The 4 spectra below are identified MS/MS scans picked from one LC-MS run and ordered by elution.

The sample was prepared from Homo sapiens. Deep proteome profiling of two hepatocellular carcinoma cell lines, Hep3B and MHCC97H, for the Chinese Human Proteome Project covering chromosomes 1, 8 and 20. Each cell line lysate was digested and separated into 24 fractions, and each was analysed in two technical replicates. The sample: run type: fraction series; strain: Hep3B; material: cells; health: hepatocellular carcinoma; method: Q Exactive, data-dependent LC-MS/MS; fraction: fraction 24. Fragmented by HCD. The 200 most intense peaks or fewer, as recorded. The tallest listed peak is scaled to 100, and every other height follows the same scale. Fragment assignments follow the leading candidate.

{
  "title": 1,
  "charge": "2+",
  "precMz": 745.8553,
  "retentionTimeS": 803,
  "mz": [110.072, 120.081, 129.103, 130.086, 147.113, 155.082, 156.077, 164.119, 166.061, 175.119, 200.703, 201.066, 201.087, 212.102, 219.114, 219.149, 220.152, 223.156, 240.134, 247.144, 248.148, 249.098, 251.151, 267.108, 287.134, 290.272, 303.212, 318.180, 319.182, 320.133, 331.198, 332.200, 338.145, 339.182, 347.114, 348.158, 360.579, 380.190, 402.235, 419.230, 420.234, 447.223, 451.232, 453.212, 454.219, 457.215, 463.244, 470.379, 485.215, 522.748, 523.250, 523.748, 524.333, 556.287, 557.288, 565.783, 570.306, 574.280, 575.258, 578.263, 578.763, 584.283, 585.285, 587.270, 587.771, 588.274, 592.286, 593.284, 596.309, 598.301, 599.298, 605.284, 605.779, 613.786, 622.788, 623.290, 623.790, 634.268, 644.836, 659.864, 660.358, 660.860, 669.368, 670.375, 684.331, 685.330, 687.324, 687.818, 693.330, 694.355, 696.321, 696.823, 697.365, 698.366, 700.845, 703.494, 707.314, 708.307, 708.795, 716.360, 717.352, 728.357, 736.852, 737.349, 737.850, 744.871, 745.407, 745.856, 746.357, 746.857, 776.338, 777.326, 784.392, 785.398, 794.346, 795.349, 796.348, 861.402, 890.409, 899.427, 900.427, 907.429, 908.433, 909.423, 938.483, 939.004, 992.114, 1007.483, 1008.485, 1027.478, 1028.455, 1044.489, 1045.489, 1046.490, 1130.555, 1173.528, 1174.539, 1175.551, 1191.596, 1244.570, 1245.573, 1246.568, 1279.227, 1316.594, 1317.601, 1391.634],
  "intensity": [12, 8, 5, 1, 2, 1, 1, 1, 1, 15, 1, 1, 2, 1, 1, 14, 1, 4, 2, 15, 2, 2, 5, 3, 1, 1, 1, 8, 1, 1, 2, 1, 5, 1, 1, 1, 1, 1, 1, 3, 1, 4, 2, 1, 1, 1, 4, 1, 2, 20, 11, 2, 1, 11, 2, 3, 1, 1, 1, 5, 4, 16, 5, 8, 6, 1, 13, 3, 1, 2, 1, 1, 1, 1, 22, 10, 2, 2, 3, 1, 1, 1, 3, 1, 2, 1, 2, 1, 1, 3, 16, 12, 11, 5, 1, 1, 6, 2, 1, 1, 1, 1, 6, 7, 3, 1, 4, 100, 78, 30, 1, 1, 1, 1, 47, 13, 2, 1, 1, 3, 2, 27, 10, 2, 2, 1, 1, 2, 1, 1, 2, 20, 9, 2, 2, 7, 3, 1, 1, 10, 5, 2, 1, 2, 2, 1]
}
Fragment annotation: 110.072 is imm. H, 120.081 is imm. F, 175.119 is y(1), 201.087 is internal AE, 219.114 is internal FA, 219.149 is a(2), 220.152 is a(2) isotope, 223.156 is internal HI-CO, 247.144 is b(2), 248.148 is b(2) isotope, 249.098 is internal EH-H2O, 251.151 is internal HI, 267.108 is internal EH, 303.212 is y(2), 318.180 is b(3), 319.182 is b(3) isotope, 320.133 is internal AEH-H2O, 338.145 is internal AEH, 348.158 is internal FAE, 380.190 is internal EHI, 419.230 is a(4), 420.234 is a(4) isotope, 447.223 is b(4), 451.232 is internal AEHI, 453.212 is internal HISD, 463.244 is y(3), 485.215 is internal FAEH, 522.748 is y(8)++, 523.250 is y(8)++ isotope, 523.748 is y(8)++ 2nd isotope, 556.287 is a(5), 557.288 is a(5) isotope, 574.280 is y(4)-H2O, 575.258 is y(4)-NH3, 578.263 is y(9)-H2O++, 578.763 is y(9)-H2O++ isotope, 584.283 is b(5), 585.285 is b(5) isotope, 587.270 is y(9)++, 587.771 is y(9)++ isotope, 588.274 is y(9)++ 2nd isotope, 592.286 is y(4), 593.284 is y(4) isotope, 613.786 is y(10)-H2O++, 622.788 is y(10)++, 623.290 is y(10)++ isotope, 623.790 is y(10)++ 2nd isotope, 669.368 is a(6), 670.375 is a(6) isotope, 696.321 is y(11)++, 696.823 is y(11)++ isotope, 697.365 is b(6), 698.366 is b(6) isotope, 707.314 is y(5), 736.852 is prec-H2O++, 737.349 is prec-NH3++, 737.850 is prec-NH3++ isotope, 745.856 is prec++, 746.357 is prec++ isotope, 746.857 is prec++ 2nd isotope, 776.338 is y(6)-H2O, 777.326 is y(6)-NH3, 784.392 is b(7), 785.398 is b(7) isotope, 794.346 is y(6), 795.349 is y(6) isotope, 796.348 is y(6) 2nd isotope, 890.409 is y(7)-NH3, 899.427 is b(8), 900.427 is b(8) isotope, 907.429 is y(7), 908.433 is y(7) isotope, 1044.489 is y(8), 1045.489 is y(8) isotope, 1046.490 is y(8) 2nd isotope, 1173.528 is y(9), 1174.539 is y(9) isotope, 1175.551 is y(9) 2nd isotope, 1244.570 is y(10), 1245.573 is y(10) isotope, 1246.568 is y(10) 2nd isotope, 1316.594 is b(11), 1317.601 is b(11) isotope, 1391.634 is y(11)
Putative peptide: VFAEHISDEC(cam)KR (confident, 99%)

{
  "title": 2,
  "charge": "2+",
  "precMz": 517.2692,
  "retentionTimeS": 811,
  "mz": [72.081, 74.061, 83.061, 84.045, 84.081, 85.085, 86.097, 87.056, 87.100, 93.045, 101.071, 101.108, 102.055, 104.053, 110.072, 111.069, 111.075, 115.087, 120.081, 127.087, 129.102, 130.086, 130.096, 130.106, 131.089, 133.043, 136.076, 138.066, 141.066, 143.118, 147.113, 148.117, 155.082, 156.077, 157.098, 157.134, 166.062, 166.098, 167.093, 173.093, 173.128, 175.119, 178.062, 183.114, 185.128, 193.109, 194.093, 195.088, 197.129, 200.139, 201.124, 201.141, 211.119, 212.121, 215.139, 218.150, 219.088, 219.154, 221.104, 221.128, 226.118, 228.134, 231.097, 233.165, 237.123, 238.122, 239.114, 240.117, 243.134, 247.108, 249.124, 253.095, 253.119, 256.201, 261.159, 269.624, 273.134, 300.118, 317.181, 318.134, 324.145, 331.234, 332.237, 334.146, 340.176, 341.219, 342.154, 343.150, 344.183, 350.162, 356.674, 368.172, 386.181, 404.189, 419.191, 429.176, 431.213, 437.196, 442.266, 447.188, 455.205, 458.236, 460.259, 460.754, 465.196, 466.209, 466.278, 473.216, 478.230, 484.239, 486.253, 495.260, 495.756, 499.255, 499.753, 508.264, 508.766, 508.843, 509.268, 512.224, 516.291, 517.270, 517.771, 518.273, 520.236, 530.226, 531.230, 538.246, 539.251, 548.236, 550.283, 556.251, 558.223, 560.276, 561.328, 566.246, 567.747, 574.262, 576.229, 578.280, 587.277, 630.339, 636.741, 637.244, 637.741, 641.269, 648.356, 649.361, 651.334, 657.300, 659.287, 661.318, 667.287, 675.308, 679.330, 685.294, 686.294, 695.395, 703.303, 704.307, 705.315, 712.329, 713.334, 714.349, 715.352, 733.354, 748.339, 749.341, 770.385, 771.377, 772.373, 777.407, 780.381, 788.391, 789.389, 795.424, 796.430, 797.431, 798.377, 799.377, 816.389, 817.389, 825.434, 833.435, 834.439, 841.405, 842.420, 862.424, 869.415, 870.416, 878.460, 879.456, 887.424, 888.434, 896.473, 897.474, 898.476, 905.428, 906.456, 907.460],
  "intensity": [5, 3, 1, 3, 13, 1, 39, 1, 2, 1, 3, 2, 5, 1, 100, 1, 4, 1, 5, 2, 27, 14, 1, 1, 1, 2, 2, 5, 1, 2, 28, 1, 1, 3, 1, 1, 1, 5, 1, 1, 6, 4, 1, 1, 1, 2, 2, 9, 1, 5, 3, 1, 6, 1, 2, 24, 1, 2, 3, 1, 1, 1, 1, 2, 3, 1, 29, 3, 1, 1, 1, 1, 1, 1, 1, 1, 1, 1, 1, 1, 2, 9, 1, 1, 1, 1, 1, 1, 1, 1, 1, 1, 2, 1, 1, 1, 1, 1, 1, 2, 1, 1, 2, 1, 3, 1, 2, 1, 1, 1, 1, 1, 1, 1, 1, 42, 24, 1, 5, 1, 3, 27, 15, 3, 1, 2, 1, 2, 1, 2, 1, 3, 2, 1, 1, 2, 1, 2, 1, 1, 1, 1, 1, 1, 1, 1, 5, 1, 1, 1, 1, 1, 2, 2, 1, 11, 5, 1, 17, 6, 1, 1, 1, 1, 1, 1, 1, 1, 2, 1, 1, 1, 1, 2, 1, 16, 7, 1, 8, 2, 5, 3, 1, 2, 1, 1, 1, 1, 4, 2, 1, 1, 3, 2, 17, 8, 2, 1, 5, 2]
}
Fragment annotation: 74.061 is imm. T, 84.045 is imm. E-H2O, 84.081 is imm. K-NH3, 85.085 is imm. K-NH3 isotope, 86.097 is imm. L/I, 87.100 is imm. L/I isotope, 101.108 is imm. K, 102.055 is imm. E, 110.072 is imm. H, 111.075 is imm. H isotope, 120.081 is imm. F, 129.102 is y(1)-H2O, 130.086 is y(1)-NH3, 130.106 is y(1)-H2O isotope, 131.089 is y(1)-NH3 isotope, 147.113 is y(1), 148.117 is y(1) isotope, 157.134 is internal IA-CO, 185.128 is internal IA, 200.139 is y(2)-H2O, 201.124 is y(2)-NH3, 201.141 is y(2)-H2O isotope, 211.119 is a(2), 212.121 is a(2) isotope, 215.139 is internal EI-CO, 218.150 is y(2), 219.154 is y(2) isotope, 221.104 is b(2)-H2O, 221.128 is internal TF-CO, 231.097 is internal TE, 239.114 is b(2), 240.117 is b(2) isotope, 243.134 is internal EI, 249.124 is internal TF, 331.234 is y(3), 332.237 is y(3) isotope, 343.150 is b(6)-H2O++, 344.183 is internal TEI, 368.172 is b(3)-H2O, 386.181 is b(3), 431.213 is internal STEI, 442.266 is y(4)-H2O, 455.205 is b(4)-H2O, 465.196 is internal FSTE, 473.216 is b(4), 508.264 is prec-H2O++, 508.766 is prec-H2O++ isotope, 509.268 is prec-H2O++ 2nd isotope, 517.270 is prec++, 517.771 is prec++ isotope, 518.273 is prec++ 2nd isotope, 556.251 is b(5)-H2O, 561.328 is y(5), 574.262 is b(5), 648.356 is y(6), 649.361 is y(6) isotope, 675.308 is a(6), 685.294 is b(6)-H2O, 686.294 is b(6)-H2O isotope, 703.303 is b(6), 704.307 is b(6) isotope, 705.315 is b(6) 2nd isotope, 777.407 is y(7)-H2O, 788.391 is a(7), 789.389 is a(7) isotope, 795.424 is y(7), 796.430 is y(7) isotope, 797.431 is y(7) 2nd isotope, 798.377 is b(7)-H2O, 799.377 is b(7)-H2O isotope, 816.389 is b(7), 817.389 is b(7) isotope, 869.415 is b(8)-H2O, 870.416 is b(8)-H2O isotope, 878.460 is y(8)-H2O, 879.456 is y(8)-H2O isotope, 887.424 is b(8), 888.434 is b(8) isotope, 896.473 is y(8), 897.474 is y(8) isotope, 898.476 is y(8) 2nd isotope
Putative peptide: HTFSTEIAK (confident, 99%)

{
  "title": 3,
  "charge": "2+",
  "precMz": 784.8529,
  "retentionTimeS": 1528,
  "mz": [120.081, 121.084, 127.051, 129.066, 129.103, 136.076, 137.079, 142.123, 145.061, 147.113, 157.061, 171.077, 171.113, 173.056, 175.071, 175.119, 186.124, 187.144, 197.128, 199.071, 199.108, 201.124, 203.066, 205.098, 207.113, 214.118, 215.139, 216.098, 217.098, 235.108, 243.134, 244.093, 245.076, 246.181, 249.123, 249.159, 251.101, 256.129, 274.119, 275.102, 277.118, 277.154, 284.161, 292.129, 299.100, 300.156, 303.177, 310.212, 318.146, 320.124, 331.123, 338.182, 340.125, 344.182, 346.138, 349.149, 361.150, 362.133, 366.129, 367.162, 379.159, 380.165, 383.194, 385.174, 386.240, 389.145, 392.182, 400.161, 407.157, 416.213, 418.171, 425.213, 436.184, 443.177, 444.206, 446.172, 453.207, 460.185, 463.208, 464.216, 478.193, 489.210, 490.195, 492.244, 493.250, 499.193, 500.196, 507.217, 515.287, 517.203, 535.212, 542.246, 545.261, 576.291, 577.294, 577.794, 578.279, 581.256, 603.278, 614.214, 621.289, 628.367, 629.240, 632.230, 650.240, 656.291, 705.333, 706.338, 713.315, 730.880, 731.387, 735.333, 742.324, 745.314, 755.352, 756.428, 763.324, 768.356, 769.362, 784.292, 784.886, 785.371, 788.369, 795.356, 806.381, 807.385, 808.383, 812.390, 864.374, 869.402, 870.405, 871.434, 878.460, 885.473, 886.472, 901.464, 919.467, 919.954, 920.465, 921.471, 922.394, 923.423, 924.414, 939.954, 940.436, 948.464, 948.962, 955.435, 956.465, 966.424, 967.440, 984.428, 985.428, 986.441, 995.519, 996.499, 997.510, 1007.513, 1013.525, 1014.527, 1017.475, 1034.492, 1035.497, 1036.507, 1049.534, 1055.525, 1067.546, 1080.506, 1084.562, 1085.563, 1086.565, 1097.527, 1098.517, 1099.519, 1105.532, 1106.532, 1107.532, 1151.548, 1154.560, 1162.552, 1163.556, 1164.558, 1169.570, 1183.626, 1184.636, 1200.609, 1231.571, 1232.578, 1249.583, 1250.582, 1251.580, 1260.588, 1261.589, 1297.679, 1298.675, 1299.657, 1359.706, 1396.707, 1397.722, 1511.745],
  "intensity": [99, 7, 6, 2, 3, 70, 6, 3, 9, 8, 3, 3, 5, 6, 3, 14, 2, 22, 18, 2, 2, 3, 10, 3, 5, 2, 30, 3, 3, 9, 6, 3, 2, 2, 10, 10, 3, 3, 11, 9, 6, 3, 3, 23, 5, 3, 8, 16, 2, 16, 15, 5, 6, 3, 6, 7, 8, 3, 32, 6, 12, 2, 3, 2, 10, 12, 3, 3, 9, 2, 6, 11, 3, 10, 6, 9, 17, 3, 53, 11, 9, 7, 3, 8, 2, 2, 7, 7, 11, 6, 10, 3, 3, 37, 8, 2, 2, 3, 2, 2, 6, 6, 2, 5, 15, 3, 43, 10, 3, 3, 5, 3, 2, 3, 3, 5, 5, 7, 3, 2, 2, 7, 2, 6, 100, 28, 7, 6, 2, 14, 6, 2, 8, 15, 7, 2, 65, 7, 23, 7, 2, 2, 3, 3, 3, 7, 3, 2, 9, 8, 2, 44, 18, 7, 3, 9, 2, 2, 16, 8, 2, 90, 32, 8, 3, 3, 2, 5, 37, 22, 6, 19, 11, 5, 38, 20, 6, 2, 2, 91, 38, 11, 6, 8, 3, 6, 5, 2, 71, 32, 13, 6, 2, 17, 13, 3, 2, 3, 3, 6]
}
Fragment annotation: 120.081 is imm. F, 121.084 is imm. F isotope, 129.066 is internal GA, 145.061 is a(2), 173.056 is b(2), 175.119 is y(1), 187.144 is internal LT-CO, 197.128 is internal LT-H2O, 205.098 is internal GF, 207.113 is internal FS-CO, 215.139 is internal LT, 216.098 is internal SGA, 217.098 is internal FS-H2O, 235.108 is internal FS, 243.134 is internal EI, 244.093 is internal GAD, 274.119 is internal IC(cam), 292.129 is a(3), 300.156 is internal ADL, 303.177 is y(2), 320.124 is b(3), 331.123 is internal SGAD, 344.182 is internal LTE, 349.149 is internal GFSG, 379.159 is a(4), 380.165 is a(4) isotope, 389.145 is b(4)-H2O, 407.157 is b(4), 463.208 is y(3), 464.216 is y(3) isotope, 507.217 is a(6), 517.203 is b(6)-H2O, 535.212 is b(6), 576.291 is y(4), 577.294 is y(4) isotope, 632.230 is b(7)-H2O, 650.240 is b(7), 705.333 is y(5), 706.338 is y(5) isotope, 735.333 is a(8), 745.314 is b(8)-H2O, 763.324 is b(8), 788.369 is y(6)-H2O, 806.381 is y(6), 807.385 is y(6) isotope, 808.383 is y(6) 2nd isotope, 864.374 is b(9), 919.467 is y(7), 920.465 is y(7) isotope, 921.471 is y(7) 2nd isotope, 1017.475 is y(8)-NH3, 1034.492 is y(8), 1035.497 is y(8) isotope, 1036.507 is y(8) 2nd isotope, 1105.532 is y(9), 1106.532 is y(9) isotope, 1107.532 is y(9) 2nd isotope, 1162.552 is y(10), 1163.556 is y(10) isotope, 1164.558 is y(10) 2nd isotope, 1231.571 is y(11)-H2O, 1232.578 is y(11)-H2O isotope, 1249.583 is y(11), 1250.582 is y(11) isotope, 1251.580 is y(11) 2nd isotope
Putative peptide: N(deam)GFSGADLTEIC(cam)QR (confident, 99%)

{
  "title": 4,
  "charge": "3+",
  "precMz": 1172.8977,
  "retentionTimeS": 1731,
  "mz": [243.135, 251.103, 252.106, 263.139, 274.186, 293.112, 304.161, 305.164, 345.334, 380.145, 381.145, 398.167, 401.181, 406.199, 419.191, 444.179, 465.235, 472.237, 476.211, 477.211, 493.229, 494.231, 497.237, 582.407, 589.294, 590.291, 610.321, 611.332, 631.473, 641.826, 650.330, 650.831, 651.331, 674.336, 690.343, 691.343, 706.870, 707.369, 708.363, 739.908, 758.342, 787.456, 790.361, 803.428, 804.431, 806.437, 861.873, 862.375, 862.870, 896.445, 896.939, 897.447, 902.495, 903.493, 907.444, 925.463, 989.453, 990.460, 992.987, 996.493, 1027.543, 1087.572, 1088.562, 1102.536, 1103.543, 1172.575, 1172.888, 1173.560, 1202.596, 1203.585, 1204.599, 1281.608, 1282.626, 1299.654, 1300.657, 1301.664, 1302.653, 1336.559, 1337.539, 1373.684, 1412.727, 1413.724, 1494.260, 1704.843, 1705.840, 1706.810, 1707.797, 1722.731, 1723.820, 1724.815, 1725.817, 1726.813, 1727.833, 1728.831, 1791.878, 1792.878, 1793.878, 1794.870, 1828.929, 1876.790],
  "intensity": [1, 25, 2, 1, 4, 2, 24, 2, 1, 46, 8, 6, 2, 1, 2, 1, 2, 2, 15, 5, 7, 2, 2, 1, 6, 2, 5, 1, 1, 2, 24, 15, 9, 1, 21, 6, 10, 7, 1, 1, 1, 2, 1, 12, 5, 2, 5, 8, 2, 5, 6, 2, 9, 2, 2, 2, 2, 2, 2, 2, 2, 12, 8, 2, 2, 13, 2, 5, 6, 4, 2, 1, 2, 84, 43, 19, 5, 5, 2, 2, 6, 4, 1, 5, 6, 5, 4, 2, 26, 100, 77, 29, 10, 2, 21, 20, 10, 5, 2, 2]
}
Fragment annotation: 243.135 is internal LE, 251.103 is internal SY, 252.106 is internal SY isotope, 293.112 is internal YE, 304.161 is y(2), 305.164 is y(2) isotope, 380.145 is internal SYE, 381.145 is internal SYE isotope, 398.167 is internal PDGQ, 401.181 is y(3)-H2O, 406.199 is internal YEL, 419.191 is y(3), 476.211 is y(4), 477.211 is y(4) isotope, 493.229 is internal SYEL, 494.231 is internal SYEL isotope, 497.237 is internal PDGQV, 589.294 is y(5), 610.321 is internal PDGQVI, 641.826 is y(12)-NH3++, 650.330 is y(12)++, 650.831 is y(12)++ isotope, 651.331 is y(12)++ 2nd isotope, 690.343 is y(6), 691.343 is y(6) isotope, 706.870 is y(13)++, 707.369 is y(13)++ isotope, 803.428 is y(7), 804.431 is y(7) isotope, 896.445 is y(16)++, 896.939 is y(16)++ isotope, 897.447 is y(16)++ 2nd isotope, 902.495 is y(8), 903.493 is y(8) isotope, 1087.572 is y(10), 1172.888 is prec+++, 1202.596 is y(11), 1203.585 is y(22)-NH3++, 1282.626 is y(12)-NH3, 1299.654 is y(12), 1300.657 is y(12) isotope, 1301.664 is y(12) 2nd isotope, 1412.727 is y(13), 1413.724 is y(13) isotope, 1704.843 is y(15), 1705.840 is y(15) isotope, 1791.878 is y(16), 1792.878 is y(16) isotope, 1793.878 is y(16) 2nd isotope, 1794.870 is y(16) 3rd isotope
Putative peptide: FEQEMATVASSSSLEKSYELPDGQVITIGN(deam)ER (fairly confident, 90%)